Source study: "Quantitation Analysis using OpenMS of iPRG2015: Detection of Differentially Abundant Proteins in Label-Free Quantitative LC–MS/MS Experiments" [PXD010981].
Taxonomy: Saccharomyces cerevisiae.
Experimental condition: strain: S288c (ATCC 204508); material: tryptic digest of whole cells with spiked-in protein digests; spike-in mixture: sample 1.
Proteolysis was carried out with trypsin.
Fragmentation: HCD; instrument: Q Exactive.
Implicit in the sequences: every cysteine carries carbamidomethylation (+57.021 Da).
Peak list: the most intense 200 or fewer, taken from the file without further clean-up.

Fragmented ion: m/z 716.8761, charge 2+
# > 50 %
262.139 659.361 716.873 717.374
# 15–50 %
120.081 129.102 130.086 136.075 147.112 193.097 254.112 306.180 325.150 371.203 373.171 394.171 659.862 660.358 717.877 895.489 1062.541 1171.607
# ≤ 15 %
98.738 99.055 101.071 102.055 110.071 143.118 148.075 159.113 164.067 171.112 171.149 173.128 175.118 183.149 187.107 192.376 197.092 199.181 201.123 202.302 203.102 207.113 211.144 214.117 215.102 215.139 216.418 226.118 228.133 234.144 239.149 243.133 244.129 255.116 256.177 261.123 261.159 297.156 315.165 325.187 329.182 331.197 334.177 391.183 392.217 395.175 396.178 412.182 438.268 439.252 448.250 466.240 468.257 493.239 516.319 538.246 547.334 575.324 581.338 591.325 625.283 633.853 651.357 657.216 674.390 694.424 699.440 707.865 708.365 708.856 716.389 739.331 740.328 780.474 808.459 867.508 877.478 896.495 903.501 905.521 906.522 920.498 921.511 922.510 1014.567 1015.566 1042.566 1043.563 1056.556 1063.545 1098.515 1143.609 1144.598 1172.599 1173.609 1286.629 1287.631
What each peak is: 147.11 (y1), 262.14 (y2), 391.18 (y3), 538.25 (y4), 625.28 (y5), 739.33 (y6), 1062.54 (y9), 659.36 (y11++), 215.10 (b2), 371.20 (b3), 468.26 (b4), 581.34 (b5), 694.42 (b6), 808.46 (b7), 895.49 (b8), 448.25 (b8++), 1042.57 (b9), 1171.61 (b10), 1286.63 (b11), 129.10 (y1-H2O), 130.09 (y1-NH3), 244.13 (y2-H2O), 373.17 (y3-H2O), 197.09 (b2-H2O), 877.48 (b8-H2O), 439.25 (b8-H2O++), 187.11 (a2), 780.47 (a7), 867.51 (a8), 1014.57 (a9), 1143.61 (a10), 707.87 (parent-H2O++), 708.37 (parent-NH3++), 716.87 (parent++), 183.15 (int(PI-CO)), 211.14 (int(PI)), 228.13 (int(LN)), 256.18 (int(VR)), 297.16 (int(LNS-H2O)), 315.17 (int(LNS)), 438.27 (int(PILN)), 102.06 (Imm-E), 120.08 (Imm-F), 659.86 (y11++ iso1), 660.36 (y11++ iso2), 717.37 (parent++ iso1), 717.88 (parent++ iso2), 740.33 (y6 iso1), 896.50 (b8 iso1), 1015.57 (a9 iso1), 1043.56 (b9 iso1), 1063.55 (y9 iso1), 1287.63 (b11 iso1)
Possible identities:
* DVRPILNSFEDK | 99%
Modifications: none
Molecular formula: C63H101N17O21
Calculated monoisotopic mass: 1431.7358 Da
Error: +1.3 ppm
Explained intensity: 64%
Source protein: Mitochondrial import inner membrane translocase subunit TIM50 (TIM50, Q02776)
Protein positions: 337-348
Taxon: Saccharomyces cerevisiae
Order taken from the database: none